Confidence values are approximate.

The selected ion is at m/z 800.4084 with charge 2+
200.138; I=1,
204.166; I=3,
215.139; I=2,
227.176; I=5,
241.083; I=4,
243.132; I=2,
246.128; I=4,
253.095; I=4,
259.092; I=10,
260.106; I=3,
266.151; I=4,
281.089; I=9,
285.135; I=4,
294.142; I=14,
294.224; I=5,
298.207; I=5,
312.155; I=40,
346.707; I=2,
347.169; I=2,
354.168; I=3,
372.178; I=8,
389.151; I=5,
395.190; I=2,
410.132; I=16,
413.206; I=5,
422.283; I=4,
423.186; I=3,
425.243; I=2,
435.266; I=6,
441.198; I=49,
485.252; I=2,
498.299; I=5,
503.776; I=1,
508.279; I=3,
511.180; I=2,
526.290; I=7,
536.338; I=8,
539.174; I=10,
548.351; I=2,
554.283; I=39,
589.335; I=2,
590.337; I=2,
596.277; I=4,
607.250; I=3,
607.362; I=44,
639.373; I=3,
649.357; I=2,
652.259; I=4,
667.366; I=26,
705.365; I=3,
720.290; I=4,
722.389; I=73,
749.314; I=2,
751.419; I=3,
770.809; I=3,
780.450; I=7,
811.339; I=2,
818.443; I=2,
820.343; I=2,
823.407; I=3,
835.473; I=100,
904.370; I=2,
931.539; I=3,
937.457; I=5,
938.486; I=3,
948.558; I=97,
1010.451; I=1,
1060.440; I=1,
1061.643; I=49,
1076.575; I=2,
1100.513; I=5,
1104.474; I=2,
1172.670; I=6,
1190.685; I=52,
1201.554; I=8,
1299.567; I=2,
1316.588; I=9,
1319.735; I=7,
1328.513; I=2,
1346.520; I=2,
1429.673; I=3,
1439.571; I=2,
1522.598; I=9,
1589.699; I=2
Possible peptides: {"S[Phospho]LEELLLDANQLR[Label:13C(6)]": "secure, 99%"}
Chemical formula: C59[13C]6H113N18O26P
Monoisotopic mass: 1598.8012 Da
Measured neutral mass: 1598.802 Da
Peak annotations: 215.14 [int(LE-CO)], 227.18 [int(LL)], 241.08 [int(EE-H2O)], 243.13 [int(LE)], 253.10 [a2], 259.09 [int(EE)], 281.09 [b2], 294.22 [y2], 312.16 [b3-H3PO4], 354.17 [int(LEE-H2O)], 372.18 [int(LEE)], 410.13 [b3], 422.28 [y3], 441.20 [b4-H3PO4], 511.18 [a4], 539.17 [b4], 554.28 [b5-H3PO4], 590.34 [y5-NH3], 607.36 [y5], 652.26 [b5], 667.37 [b6-H3PO4], 705.37 [y6-NH3], 722.39 [y6], 751.42 [precursor-H3PO4²⁺], 780.45 [b7-H3PO4], 818.44 [y7-NH3], 835.47 [y7], 931.54 [y8-NH3], 948.56 [y8], 1061.64 [y9], 1172.67 [y10-H2O], 1190.69 [y10], 1319.74 [y11]

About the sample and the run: The analysed material came from Homo sapiens. Digestion: trypsin. The instrument in this experiment was Q Exactive HF-X. Charge deconvolution was applied to those fragments whose charge was readable.